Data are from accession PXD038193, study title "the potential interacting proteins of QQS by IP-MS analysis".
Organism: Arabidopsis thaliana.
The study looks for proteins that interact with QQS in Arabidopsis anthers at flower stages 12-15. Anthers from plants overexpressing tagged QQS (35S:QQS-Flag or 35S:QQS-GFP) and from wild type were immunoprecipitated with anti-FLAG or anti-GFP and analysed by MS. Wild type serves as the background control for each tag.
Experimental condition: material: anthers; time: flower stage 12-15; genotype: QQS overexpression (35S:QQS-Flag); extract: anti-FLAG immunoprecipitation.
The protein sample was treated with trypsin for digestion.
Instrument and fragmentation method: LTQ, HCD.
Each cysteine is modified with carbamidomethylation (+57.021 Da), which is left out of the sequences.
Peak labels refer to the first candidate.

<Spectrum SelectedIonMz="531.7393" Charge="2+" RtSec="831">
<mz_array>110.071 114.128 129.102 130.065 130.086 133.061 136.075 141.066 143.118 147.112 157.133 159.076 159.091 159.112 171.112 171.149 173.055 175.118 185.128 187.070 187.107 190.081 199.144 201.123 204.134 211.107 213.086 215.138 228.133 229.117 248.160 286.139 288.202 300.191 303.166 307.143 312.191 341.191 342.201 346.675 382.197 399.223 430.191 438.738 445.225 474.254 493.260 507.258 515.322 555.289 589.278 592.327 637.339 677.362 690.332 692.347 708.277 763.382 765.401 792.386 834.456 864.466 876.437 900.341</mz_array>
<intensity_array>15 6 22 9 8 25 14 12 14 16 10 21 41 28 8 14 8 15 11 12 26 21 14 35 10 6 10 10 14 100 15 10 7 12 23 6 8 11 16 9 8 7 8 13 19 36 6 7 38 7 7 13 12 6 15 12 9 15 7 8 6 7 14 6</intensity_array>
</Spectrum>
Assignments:
147.112 y1
248.160 y2
474.254 y4
589.278 y5
690.332 y6
187.070 b2
129.102 y1-18
130.086 y1-17
229.117 y4-17^2
286.139 y5-18^2
430.191 y7-17^2
159.076 a2
159.091 immonium W
Best hit: GEWTDPETK
Confidence: 0.99
Modified residues: none
Formula: C46H67N11O18
Monoisotopic mass: 1061.4666 Da
Precursor error: -2.4 ppm
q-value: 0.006
Protein: Mitochondrial uncoupling protein 5 (PUMP5, Q9SJY5)
Protein positions: 107-115
Stretches of unproven order: G1-E2, P6-E7